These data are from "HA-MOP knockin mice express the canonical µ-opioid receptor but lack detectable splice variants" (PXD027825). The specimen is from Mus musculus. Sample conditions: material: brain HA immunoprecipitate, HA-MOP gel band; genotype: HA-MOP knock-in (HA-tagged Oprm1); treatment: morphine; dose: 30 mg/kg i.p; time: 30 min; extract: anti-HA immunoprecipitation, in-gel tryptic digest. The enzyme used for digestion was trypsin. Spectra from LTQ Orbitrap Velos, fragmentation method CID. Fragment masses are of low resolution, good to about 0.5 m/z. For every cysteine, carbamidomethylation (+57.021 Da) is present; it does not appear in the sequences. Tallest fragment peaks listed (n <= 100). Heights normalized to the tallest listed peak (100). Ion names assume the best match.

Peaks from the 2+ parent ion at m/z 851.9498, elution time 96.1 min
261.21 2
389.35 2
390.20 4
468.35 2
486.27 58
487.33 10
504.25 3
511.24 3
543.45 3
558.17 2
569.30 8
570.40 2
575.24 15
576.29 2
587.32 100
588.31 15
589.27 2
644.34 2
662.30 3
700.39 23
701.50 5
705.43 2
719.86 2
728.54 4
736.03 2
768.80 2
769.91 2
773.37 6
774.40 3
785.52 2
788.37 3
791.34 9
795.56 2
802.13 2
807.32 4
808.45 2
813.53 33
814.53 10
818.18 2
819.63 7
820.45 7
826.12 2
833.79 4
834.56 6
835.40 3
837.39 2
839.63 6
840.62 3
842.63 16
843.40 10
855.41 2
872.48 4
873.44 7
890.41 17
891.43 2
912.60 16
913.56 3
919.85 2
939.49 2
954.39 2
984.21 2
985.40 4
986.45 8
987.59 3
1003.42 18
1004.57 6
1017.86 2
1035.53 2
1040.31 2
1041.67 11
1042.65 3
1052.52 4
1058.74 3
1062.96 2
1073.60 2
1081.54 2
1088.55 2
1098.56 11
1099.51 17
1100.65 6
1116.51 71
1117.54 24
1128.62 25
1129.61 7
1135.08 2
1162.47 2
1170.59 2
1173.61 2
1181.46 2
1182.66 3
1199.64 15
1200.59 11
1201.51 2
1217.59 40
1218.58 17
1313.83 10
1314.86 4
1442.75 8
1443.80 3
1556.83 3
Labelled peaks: y4 486.27; y5 +T 587.32; y6 +I 700.39; y7 +L 813.53; y8 +V 912.60; y9 +E 1041.67; y10 +S 1128.62; y11 +A 1199.64; y12 +N 1313.83; y13 +E 1442.75; b3 +M[Oxidation]IE 390.20; b4 +N 504.25; b5 +A 575.24; b6 +S 662.30; b7 +E 791.34; b8 +V 890.41; b9 +L 1003.42; b10 +I 1116.51; b11 +T 1217.59; b14 +PLE 1556.83; y5-H2O 569.30; y7-H2O 795.56; y11-NH3 1182.66; b5-NH3 558.17; b6-H2O 644.34; b7-H2O 773.37; b8-H2O 872.48; b8-NH3 873.44; b9-H2O 985.40; b9-NH3 986.45; b10-H2O 1098.56; b10-NH3 1099.51; a10 1088.55; y4+i 487.33; y5-H2O+i 570.40; b5+i 576.29; y5+i 588.31; y6+i 701.50; y7+i 814.53; b8+i 891.43; y8+i 913.56; b9-NH3+i 987.59; b9+i 1004.57; y9+i 1042.65; b10-NH3+i 1100.65; b10+i 1117.54; y10+i 1129.61; b11+i 1218.58; y12+i 1314.86; y13+i 1443.80
Top hit: M[Oxidation]IENASEVLITPLEK
Confidence: 0.99
Modified residues: oxidation on M1; Theoretical neutral mass: 1701.8859 Da; Precursor error: -0.5 ppm; Matched intensity: 81%; Backbone bonds with an ion: 11 of 14; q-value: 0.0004; Precursor neutral mass: 1701.885 Da; Order not fixed by the main ion series: M1-I2, P12-E14